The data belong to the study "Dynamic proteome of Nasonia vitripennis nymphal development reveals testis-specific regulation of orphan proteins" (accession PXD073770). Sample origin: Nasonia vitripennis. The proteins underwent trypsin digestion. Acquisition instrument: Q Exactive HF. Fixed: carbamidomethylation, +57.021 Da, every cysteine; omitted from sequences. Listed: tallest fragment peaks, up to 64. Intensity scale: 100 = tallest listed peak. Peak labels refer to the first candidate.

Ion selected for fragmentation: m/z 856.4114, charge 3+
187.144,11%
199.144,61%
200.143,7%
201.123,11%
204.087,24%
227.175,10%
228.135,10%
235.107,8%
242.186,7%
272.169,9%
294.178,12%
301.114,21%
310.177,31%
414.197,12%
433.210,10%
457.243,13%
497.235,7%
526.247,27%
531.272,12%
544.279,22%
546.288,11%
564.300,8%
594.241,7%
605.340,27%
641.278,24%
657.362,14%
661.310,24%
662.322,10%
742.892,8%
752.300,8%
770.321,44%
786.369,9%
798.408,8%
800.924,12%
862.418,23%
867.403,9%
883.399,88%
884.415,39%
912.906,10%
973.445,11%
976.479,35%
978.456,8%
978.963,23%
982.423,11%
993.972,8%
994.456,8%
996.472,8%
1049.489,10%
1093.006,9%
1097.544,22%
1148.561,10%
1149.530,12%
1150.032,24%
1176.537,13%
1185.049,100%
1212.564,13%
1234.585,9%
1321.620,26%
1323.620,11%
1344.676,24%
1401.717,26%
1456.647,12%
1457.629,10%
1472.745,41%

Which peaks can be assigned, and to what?
199.14 -> b2 | 227.18 -> internal LL | 242.19 -> a3 | 301.11 -> internal AND | 310.18 -> y2 | 414.20 -> internal ANDL | 526.25 -> y4 | 641.28 -> y5 | 752.30 -> y6-H2O | 770.32 -> y6 | 786.37 -> b14^2 | 883.40 -> y7 | 912.91 -> y15-H2O^2 | 978.46 -> y16^2 | 996.47 -> y8 | 1097.54 -> y9 | 1149.53 -> y19^2 | 1150.03 -> y19^2 13C | 1176.54 -> y20-NH3^2 | 1185.05 -> y20^2 | 1212.56 -> y10 | 1234.59 -> y21^2 | 1456.65 -> y12

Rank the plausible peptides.
1. VVANDLLEEKDEDTILEDSEYK 0.99

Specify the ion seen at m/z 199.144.
m/z 199.144 is b2: the first 2 residues (VV), charge 1+.

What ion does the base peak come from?
The signal at m/z 1185.049 is annotated y20^2: the last 20 residues (ANDLLEEKDEDTILEDSEYK), charge 2+.

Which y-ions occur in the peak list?
y2, y4, y5, y6, y7, y8, y9, y10, y12, y16, y19, y20 and y21.